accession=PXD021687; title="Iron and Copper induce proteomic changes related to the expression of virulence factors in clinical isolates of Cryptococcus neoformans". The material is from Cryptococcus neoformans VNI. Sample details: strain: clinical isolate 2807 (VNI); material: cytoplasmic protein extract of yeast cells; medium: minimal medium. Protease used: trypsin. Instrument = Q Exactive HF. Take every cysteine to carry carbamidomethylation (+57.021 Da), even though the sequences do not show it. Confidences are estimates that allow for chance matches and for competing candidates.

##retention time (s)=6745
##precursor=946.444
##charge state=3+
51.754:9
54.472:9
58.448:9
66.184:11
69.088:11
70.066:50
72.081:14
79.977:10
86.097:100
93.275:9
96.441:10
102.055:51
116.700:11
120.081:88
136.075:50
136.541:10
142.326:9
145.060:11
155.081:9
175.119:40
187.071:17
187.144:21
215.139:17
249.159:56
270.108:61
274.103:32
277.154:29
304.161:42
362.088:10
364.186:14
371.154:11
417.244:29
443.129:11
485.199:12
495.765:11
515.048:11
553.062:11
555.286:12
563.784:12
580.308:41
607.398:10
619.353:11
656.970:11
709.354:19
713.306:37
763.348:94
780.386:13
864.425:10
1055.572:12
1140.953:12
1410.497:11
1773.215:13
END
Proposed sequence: TLGPHLAMAFSGEPGDTNNFAEYIER - 90%
Mods: none; Formula: C125H185N33O41S; Theoretical neutral mass: 2836.3126 Da; Explained intensity: 74%; Organism: Cryptococcus neoformans
What each peak is: 70.066 P immonium | 86.097 L/I immonium | 102.055 E immonium | 120.081 F immonium | 136.075 Y immonium | 145.060 int(SG) | 155.081 int(GP) | 175.119 y1+ | 187.071 int(GE) | 187.144 a2+ | 215.139 b2+ | 249.159 int(YI-CO) | 270.108 int(PGD) | 274.103 int(SGE) | 277.154 int(YI) | 304.161 y2+ | 371.154 int(SGEP) | 417.244 y3+ | 485.199 int(PGDTN) | 563.784 b11++ | 580.308 y4+ | 619.353 b6+ | 709.354 y5+ | 763.348 y13++ | 780.386 y6+